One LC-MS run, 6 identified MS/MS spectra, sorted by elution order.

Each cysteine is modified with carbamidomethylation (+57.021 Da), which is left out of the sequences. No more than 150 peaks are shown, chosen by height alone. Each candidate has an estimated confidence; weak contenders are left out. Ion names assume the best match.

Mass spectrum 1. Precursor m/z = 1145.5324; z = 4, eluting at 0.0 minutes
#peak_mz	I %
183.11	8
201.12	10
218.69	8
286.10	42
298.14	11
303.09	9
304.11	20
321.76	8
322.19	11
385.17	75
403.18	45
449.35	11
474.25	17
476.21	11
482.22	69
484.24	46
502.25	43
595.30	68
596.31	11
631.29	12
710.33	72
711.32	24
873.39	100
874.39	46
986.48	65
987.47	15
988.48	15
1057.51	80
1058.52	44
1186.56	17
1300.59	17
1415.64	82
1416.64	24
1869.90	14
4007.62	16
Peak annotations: 322.19 is y2 | 482.22 is y3 | 595.30 is y4 | 710.33 is y5 | 873.39 is y6 | 986.48 is y7 | 1057.51 is y8 | 1186.56 is y9 | 1300.59 is y10 | 403.18 is b4 | 502.25 is b5 | 385.17 is b4-H2O | 484.24 is b5-H2O | 474.25 is a5 | 183.11 is internal TV-H2O | 201.12 is internal TV | 286.10 is internal SDT-H2O | 304.11 is internal SDT | 476.21 is internal PYNT | 596.31 is y4 iso1 | 711.32 is y5 iso1 | 874.39 is y6 iso1 | 1058.52 is y8 iso1
Ranked matches:
1. VSDTVVEPYNTTLSVHQLVENSDESM[Oxidation]CIDNEALYDICFR: 90%
Mods: oxidation on M26
Cleavages seen: 11 of 38
Measured neutral mass: 4578.100 Da
Residues whose order the peaks leave open: V1-T4, V6-D29, F38-R39

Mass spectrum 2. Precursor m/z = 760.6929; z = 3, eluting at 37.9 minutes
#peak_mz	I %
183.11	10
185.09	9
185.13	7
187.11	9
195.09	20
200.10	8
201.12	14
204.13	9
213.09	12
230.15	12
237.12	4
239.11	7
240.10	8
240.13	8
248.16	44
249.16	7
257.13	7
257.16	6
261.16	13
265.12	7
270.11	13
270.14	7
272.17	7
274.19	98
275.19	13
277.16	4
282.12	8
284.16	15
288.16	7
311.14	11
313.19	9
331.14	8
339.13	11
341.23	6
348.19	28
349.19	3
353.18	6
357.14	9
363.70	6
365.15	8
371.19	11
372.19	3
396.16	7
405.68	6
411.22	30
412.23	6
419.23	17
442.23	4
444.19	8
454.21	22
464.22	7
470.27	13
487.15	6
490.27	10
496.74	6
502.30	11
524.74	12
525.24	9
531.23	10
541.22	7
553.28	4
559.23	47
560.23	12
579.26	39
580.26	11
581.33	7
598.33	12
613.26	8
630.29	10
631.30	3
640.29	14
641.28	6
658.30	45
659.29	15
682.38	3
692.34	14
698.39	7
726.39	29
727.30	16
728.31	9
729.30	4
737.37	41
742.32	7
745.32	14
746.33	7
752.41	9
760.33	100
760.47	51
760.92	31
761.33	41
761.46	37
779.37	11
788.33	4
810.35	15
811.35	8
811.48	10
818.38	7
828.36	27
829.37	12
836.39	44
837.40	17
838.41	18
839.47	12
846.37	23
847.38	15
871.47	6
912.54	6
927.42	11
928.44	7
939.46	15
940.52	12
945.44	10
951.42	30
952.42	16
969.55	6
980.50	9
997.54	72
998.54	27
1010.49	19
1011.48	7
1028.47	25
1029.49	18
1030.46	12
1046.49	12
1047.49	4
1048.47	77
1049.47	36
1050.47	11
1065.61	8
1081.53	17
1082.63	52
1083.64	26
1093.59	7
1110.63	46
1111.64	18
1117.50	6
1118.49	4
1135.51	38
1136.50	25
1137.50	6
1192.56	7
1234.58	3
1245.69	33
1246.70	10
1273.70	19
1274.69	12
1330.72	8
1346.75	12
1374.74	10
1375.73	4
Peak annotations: 204.13 is y2 | 261.16 is y3 | 348.19 is y4 | 419.23 is y5 | 579.26 is y6 | 692.34 is y7 | 779.37 is y8 | 836.39 is y9 | 951.42 is y10 | 1048.47 is y11 | 524.74 is y11^2 | 1135.51 is y12 | 1234.58 is y13 | 195.09 is b2 | 282.12 is b3 | 396.16 is b4 | 559.23 is b5 | 658.30 is b6 | 745.32 is b7 | 846.37 is b8 | 945.44 is b9 | 1046.49 is b10 | 187.11 is y2-NH3 | 818.38 is y9-H2O | 1030.46 is y11-H2O | 1117.50 is y12-H2O | 541.22 is b5-H2O | 640.29 is b6-H2O | 828.36 is b8-H2O | 927.42 is b9-H2O | 464.22 is b9-H2O^2 | 1028.47 is b10-H2O | 531.23 is a5 | 270.11 is internal PDG | 270.14 is internal VST-H2O | 284.16 is internal VSP | 288.16 is internal VST | 357.14 is internal SPDG | 365.15 is internal SNY | 349.19 is y4 iso1 | 525.24 is y11^2 iso1 | 560.23 is b5 iso1 | 580.26 is y6 iso1 | 659.29 is b6 iso1 | 746.33 is b7 iso1 | 837.40 is y9 iso1 | 838.41 is y9 iso2 | 847.38 is b8 iso1 | 952.42 is y10 iso1 | 1029.49 is b10-H2O iso1 | 1047.49 is b10 iso1 | 1049.47 is y11 iso1 | 1050.47 is y11 iso2 | 1136.50 is y12 iso1 | 1137.50 is y12 iso2
Ranked matches:
1. GHSNYVSTVTVSPDGSLCASGGK: 99%
Mods: only the fixed ones
Cleavages seen: 20 of 22
Protein's organism: Leishmania mexicana
Measured neutral mass: 2279.057 Da
Residues whose order the peaks leave open: G1-H2, G22-K23
Likely co-fragmented peptide: RAIEQQLTGIYTK, 2+, precursor 760.93. Ions: 248.16 is y2 | 341.23 is b3 | 411.22 is y3 | 470.27 is b4 | 581.33 is y5 | 598.33 is b5 | 682.38 is y6 | 726.39 is b6 | 839.47 is b7 | 940.52 is b8 | 997.54 is b9 | 1110.63 is b10 | 1273.70 is b11 | 1374.74 is b12

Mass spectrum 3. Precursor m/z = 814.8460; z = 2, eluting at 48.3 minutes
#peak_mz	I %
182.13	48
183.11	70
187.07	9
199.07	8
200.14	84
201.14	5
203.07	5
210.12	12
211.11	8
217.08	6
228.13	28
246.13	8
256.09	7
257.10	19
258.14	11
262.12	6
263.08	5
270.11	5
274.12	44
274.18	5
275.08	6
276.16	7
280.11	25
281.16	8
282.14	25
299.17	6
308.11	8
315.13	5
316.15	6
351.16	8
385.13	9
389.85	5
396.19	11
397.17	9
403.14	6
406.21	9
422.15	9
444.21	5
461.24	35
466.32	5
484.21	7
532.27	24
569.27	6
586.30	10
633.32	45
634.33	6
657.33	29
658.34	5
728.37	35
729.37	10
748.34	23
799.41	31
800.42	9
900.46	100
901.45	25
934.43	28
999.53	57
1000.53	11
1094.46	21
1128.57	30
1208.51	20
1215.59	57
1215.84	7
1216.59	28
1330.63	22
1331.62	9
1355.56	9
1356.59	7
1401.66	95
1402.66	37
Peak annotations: 276.16 is y2 | 461.24 is y4 | 532.27 is y5 | 633.32 is y6 | 748.34 is y7 | 934.43 is y8 | 1094.46 is y9 | 1208.51 is y10 | 1355.56 is y11 | 274.12 is b2 | 258.14 is y2-H2O | 444.21 is y4-NH3 | 246.13 is a2 | 315.13 is internal GQE | 422.15 is internal CFN | 634.33 is y6 iso1
Ranked matches:
1. ICFNCWDTAGQEK: 99%
Mods: only the fixed ones
Cleavages seen: 9 of 12
Protein's organism: Leishmania mexicana
Measured neutral mass: 1627.677 Da
Residues whose order the peaks leave open: I1-C2, G10-Q11, E12-K13
Likely co-fragmented peptide: QVADSEVTAAAYTFR, 2+, precursor 814.90. Ions: 228.13 is b2 | 586.30 is y4 | 799.41 is y7 | 900.46 is y8 | 999.53 is y9 | 1128.57 is y10 | 1330.63 is y12 | 1401.66 is y13

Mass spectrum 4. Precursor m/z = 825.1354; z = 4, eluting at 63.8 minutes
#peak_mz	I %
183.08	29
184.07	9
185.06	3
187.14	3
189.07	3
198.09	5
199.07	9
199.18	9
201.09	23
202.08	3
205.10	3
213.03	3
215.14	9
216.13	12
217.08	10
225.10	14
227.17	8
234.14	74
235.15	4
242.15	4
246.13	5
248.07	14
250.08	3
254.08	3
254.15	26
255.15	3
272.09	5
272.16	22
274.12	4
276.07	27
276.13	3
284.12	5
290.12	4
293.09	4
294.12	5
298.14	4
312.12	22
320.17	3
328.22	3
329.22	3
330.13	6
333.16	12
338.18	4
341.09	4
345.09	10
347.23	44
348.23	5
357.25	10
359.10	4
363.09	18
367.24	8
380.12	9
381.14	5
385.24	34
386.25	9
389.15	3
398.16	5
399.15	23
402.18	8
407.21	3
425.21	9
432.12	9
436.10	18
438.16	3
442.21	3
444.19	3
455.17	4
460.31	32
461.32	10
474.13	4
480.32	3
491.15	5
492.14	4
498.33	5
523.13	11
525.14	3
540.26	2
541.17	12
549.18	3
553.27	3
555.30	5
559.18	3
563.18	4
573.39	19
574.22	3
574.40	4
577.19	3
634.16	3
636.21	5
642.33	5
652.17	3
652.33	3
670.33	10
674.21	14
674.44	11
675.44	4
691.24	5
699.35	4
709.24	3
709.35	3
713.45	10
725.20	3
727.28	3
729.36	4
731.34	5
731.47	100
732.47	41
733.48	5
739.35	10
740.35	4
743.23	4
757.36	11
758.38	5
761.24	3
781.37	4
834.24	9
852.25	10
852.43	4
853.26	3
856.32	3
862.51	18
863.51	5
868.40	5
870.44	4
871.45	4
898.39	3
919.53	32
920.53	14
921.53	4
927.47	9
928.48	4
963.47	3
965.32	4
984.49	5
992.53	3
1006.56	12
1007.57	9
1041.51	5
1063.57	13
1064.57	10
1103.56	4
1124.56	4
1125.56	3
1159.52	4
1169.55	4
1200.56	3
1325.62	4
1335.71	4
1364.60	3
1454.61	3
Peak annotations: 234.14 is y2 | 347.23 is y3 | 460.31 is y4 | 573.39 is y5 | 674.44 is y6 | 731.47 is y7 | 862.51 is y8 | 919.53 is y9 | 1006.56 is y10 | 1063.57 is y11 | 201.09 is b2 | 330.13 is b3 | 577.19 is b5 | 852.25 is b7 | 965.32 is b8 | 216.13 is y2-H2O | 329.22 is y3-H2O | 713.45 is y7-H2O | 871.45 is y19-H2O^2 | 183.08 is b2-H2O | 312.12 is b3-H2O | 399.15 is b4-H2O | 559.18 is b5-H2O | 674.21 is b6-H2O | 834.24 is b7-H2O | 184.07 is internal GSG-H2O | 187.14 is internal TL-CO | 189.07 is internal GM | 199.07 is internal ES-H2O | 199.18 is internal LL-CO | 202.08 is internal GSG | 205.10 is internal GF | 215.14 is internal TL | 217.08 is internal ES | 225.10 is internal SH | 227.17 is internal LL | 242.15 is internal LQ | 246.13 is internal CL-CO | 248.07 is internal SC | 254.15 is internal GTL-H2O | 272.16 is internal GTL | 274.12 is internal CL | 276.07 is internal CD | 276.13 is internal FQ | 290.12 is internal MGT | 320.17 is internal LSH-H2O | 328.22 is internal TLL | 333.16 is internal QGF | 338.18 is internal LSH | 345.09 is internal SCD-H2O | 363.09 is internal SCD | 385.24 is internal GTLL | 389.15 is internal DCL | 402.18 is internal CLQ | 425.21 is internal LSHS | 436.10 is internal CDC | 492.14 is internal ESCD | 523.13 is internal SCDC | 549.18 is internal CDCL | 235.15 is y2 iso1 | 255.15 is internal GTL-H2O iso1 | 348.23 is y3 iso1 | 386.25 is internal GTLL iso1 | 461.32 is y4 iso1 | 574.40 is y5 iso1 | 675.44 is y6 iso1 | 732.47 is y7 iso1 | 853.26 is b7 iso1 | 863.51 is y8 iso1 | 920.53 is y9 iso1 | 921.53 is y9 iso2 | 1007.57 is y10 iso1 | 1064.57 is y11 iso1
Ranked matches:
1. EAESCDCLQGFQLSHSLGGGTGSGMGTLLISK: 90%
Mods: only the fixed ones
Cleavages seen: 15 of 31
Measured neutral mass: 3296.512 Da
Residues whose order the peaks leave open: E1-A2, S4-C5, D6-C7, Q9-T21, S31-K32

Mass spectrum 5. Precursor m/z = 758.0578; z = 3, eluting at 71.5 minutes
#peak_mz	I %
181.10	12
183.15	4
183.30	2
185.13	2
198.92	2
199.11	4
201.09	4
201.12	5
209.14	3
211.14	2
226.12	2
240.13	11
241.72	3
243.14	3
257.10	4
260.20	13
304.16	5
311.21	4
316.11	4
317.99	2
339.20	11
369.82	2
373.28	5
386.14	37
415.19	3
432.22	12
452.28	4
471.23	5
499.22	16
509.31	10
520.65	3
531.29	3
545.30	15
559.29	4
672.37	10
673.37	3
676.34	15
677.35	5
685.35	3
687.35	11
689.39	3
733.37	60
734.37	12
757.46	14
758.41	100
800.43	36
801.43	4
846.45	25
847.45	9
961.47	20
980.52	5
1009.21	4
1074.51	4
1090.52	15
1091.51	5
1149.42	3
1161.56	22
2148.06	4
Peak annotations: 304.16 is y2 | 432.22 is y3 | 545.30 is y4 | 676.34 is y5 | 733.37 is y6 | 846.45 is y7 | 961.47 is y8 | 1090.52 is y9 | 1161.56 is y10 | 211.14 is b2 | 452.28 is b5 | 509.31 is b6 | 672.37 is b7 | 800.43 is b8 | 415.19 is y3-NH3 | 980.52 is b10-H2O | 183.15 is a2 | 181.10 is internal PT-H2O | 185.13 is internal LA | 199.11 is internal PT | 201.09 is internal AE | 226.12 is internal QP | 240.13 is internal PAA | 316.11 is internal AED | 339.20 is internal PAAV | 559.29 is internal PAAVGY | 673.37 is b7 iso1 | 677.35 is y5 iso1 | 734.37 is y6 iso1 | 801.43 is b8 iso1 | 847.45 is y7 iso1 | 1091.51 is y9 iso1
Ranked matches:
1. IPAAVGYQPTLAEDLGMLQER: 99%
Mods: none
Cleavages seen: 14 of 20
Measured neutral mass: 2271.152 Da
Residues whose order the peaks leave open: I1-P2, A3-V5, P9-L11, E20-R21

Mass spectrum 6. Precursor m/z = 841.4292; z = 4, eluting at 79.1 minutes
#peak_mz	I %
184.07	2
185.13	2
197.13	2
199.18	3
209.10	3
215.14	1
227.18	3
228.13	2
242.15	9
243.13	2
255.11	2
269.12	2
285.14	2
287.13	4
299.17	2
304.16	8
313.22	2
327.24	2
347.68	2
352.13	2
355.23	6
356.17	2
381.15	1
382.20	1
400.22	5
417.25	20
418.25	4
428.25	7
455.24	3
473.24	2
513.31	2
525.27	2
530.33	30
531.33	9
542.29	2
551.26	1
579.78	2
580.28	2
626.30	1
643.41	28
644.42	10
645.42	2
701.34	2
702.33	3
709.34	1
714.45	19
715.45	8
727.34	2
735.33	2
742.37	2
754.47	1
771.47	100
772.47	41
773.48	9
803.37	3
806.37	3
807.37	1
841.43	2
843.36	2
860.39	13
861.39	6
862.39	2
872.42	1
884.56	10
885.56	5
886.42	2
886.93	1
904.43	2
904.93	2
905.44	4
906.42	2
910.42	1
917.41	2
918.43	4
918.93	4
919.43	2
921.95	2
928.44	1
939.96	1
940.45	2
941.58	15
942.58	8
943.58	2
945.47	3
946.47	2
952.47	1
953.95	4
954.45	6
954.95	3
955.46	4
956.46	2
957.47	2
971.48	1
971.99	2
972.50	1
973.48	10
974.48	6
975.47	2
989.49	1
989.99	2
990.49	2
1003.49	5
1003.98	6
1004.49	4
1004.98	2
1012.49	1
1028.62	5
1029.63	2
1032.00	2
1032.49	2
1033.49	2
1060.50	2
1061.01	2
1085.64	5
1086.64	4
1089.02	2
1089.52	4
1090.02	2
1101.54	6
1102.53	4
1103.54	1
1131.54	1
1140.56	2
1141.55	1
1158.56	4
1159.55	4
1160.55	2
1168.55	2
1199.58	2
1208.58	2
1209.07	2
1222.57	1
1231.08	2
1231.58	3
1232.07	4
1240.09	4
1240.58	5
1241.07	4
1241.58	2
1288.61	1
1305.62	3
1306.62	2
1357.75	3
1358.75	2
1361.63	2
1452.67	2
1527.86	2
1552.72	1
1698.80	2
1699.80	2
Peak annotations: 304.16 is y2 | 417.25 is y3 | 530.33 is y4 | 643.41 is y5 | 714.45 is y6 | 771.47 is y7 | 884.56 is y8 | 941.58 is y9 | 1357.75 is y15 | 1527.86 is y17 | 313.22 is b3 | 428.25 is b4 | 542.29 is b5 | 702.33 is b6 | 803.37 is b7 | 860.39 is b8 | 973.48 is b9 | 1101.54 is b10 | 1158.56 is b11 | 579.78 is b11^2 | 1305.62 is b12 | 1452.67 is b13 | 1698.80 is b15 | 918.43 is b16^2 | 953.95 is b17^2 | 1003.49 is b18^2 | 1032.00 is b19^2 | 1060.50 is b20^2 | 1089.02 is b21^2 | 287.13 is y2-NH3 | 400.22 is y3-NH3 | 513.31 is y4-NH3 | 525.27 is b5-NH3 | 843.36 is b8-NH3 | 1140.56 is b11-H2O | 1288.61 is b12-NH3 | 1231.08 is b25-H2O^2 | 841.43 is prec^4 | 185.13 is internal LA | 199.18 is internal LL-CO | 209.10 is internal HA | 215.14 is internal LE-CO | 227.18 is internal LL | 228.13 is internal AVG | 242.15 is internal LQ | 243.13 is internal LE | 299.17 is internal GLQ | 352.13 is internal GFM[Oxidation] | 355.23 is internal LGAL | 356.17 is internal FHA | 455.24 is internal VFHA | 418.25 is y3 iso1 | 531.33 is y4 iso1 | 580.28 is b11^2 iso1 | 644.42 is y5 iso1 | 645.42 is y5 iso2 | 715.45 is y6 iso1 | 772.47 is y7 iso1 | 773.48 is y7 iso2 | 861.39 is b8 iso1 | 862.39 is b8 iso2 | 885.56 is y8 iso1 | 918.93 is b16^2 iso1 | 919.43 is b16^2 iso2 | 942.58 is y9 iso1 | 943.58 is y9 iso2 | 954.45 is b17^2 iso1 | 954.95 is b17^2 iso2 | 955.46 is b17^2 iso3 | 974.48 is b9 iso1 | 1003.98 is b18^2 iso1 | 1004.49 is b18^2 iso2 | 1032.49 is b19^2 iso1 | 1089.52 is b21^2 iso1 | 1090.02 is b21^2 iso2 | 1102.53 is b10 iso1 | 1103.54 is b10 iso2 | 1141.55 is b11-H2O iso1 | 1159.55 is b11 iso1 | 1160.55 is b11 iso2 | 1231.58 is b25-H2O^2 iso1 | 1232.07 is b25-H2O^2 iso2 | 1306.62 is b12 iso1 | 1358.75 is y15 iso1 | 1699.80 is b15 iso1
Ranked matches:
1. KLADNCTGLQGFM[Oxidation]VFHAVGGGTGSGLGALLLER: 99%
Mods: oxidation on M13
Cleavages seen: 26 of 32
Measured neutral mass: 3361.688 Da
Residues whose order the peaks leave open: K1-A3, V14-F15, T22-S24, E32-R33

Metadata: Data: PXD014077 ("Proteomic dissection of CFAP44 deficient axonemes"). The analysed material came from Leishmania mexicana MHOM/GT/2001/U1103. Experimental condition: strain: MHOM/GT/2001/U1103 Cas9 T7; material: flagellar skeletons (axonemes) of promastigotes; genotype: parental (Cas9 T7); extract: detergent- and salt-insoluble flagellar skeleton fraction. Proteins were digested with trypsin. Instrument and fragmentation method: Q Exactive, HCD.